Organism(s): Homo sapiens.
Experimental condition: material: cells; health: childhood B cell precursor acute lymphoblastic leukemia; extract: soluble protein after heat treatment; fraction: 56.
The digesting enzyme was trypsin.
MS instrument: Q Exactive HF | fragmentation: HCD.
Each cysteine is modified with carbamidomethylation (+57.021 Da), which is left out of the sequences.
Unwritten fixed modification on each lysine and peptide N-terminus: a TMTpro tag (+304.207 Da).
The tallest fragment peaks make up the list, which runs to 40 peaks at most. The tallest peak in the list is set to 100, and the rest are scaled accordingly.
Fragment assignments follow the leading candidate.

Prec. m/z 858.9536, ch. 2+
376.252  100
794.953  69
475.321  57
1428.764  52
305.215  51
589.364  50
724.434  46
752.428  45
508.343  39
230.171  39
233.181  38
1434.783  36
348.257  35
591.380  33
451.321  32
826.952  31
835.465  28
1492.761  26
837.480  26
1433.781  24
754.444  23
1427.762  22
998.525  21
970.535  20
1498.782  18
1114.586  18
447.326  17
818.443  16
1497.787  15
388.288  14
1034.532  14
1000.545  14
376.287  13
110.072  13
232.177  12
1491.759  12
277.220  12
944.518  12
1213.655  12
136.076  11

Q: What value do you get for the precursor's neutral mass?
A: Computed: 1715.893 Da. Method: (m/z − 1.00728) × 2.

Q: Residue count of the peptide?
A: 9 amino acid residues.

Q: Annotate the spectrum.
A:
| m/z | ion |
|---|---|
| 451.321 | y1 |
| 508.343 | y2 |
| 818.443 | y4 |
| 376.252 | b1 |
| 475.321 | b2 |
| 589.364 | b3 |
| 752.428 | b4 |
| 591.380 | y3-CH4SO |
| 754.444 | y4-CH4SO |
| 835.465 | b5-CH4SO |
| 998.525 | b6-CH4SO |
| 348.257 | a1 |
| 447.326 | a2 |
| 724.434 | a4 |
| 826.952 | prec-CH4SO++ |
| 136.076 | imm(Y) |
| 305.215 | cleaved tag |

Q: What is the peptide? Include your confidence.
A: AVNYM(ox)YM(ox)GK
Assignment confidence: 0.99

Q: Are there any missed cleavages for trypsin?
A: No site was missed.

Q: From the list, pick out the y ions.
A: y1, y2 and y4.